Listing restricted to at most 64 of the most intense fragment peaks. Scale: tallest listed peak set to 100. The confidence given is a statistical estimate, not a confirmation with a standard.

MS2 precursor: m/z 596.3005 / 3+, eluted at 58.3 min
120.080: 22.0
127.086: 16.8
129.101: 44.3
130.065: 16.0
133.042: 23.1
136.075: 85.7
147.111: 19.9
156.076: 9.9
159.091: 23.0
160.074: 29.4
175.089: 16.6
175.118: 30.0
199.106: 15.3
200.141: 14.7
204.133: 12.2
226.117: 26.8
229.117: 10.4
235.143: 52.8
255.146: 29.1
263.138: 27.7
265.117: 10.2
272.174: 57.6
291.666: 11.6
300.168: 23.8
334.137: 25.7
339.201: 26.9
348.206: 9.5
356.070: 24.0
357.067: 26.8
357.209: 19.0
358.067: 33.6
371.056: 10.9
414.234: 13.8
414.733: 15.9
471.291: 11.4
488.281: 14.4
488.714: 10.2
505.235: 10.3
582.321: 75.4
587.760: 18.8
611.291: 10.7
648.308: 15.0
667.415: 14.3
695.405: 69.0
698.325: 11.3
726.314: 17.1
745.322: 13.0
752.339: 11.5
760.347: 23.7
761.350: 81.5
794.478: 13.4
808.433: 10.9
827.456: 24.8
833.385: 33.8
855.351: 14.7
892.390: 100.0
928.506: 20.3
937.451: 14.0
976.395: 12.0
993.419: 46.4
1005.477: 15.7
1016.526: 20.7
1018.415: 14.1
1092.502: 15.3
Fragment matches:
- 147.11: y1 +K
- 204.13: y2 +G
- 488.28: y5 +NGL
- 648.31: y6 +C[Carbamidomethyl]
- 833.39: y8 +AN
- 993.42: y9 +C[Carbamidomethyl]
- 1092.50: y10 +V
- 357.21: b3 +KDL
- 582.32: b5 +PQ
- 291.67: b5++
- 695.41: b6 +I
- 348.21: b6++
- 794.48: b7 +V
- 129.10: y1-H2O
- 745.32: y7-NH3
- 976.40: y9-NH3
- 226.12: b2-H2O
- 339.20: b3-H2O
- 698.33: b12-H2O++
- 133.04: immonium C(cam)
Best candidate: KDLPQIVC[Carbamidomethyl]ANC[Carbamidomethyl]NGLGK (0.99)
Elemental formula: C74H127N23O24S2; Theoretical neutral mass: 1785.8866 Da; Matched intensity: 32%; Order not fixed by the main ion series: K1-L3, P4-Q5, A9-N10, N12-L14

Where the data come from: Sampled organism(s): Arabidopsis thaliana. Sample details: genotype: PRR9:PRR9-GFP transgenic; material: seedlings; treatment: blue light 40 µmol m-2 s-1; time: 5 h blue light from ZT0 (ZT5); medium: MS medium with 3% sucrose; extract: GFP-Trap immunoprecipitation of PRR9-GFP, on-bead trypsin digest. Proteins were proteolysed with trypsin. Which instrument and fragmentation? Orbitrap Fusion Lumos and HCD.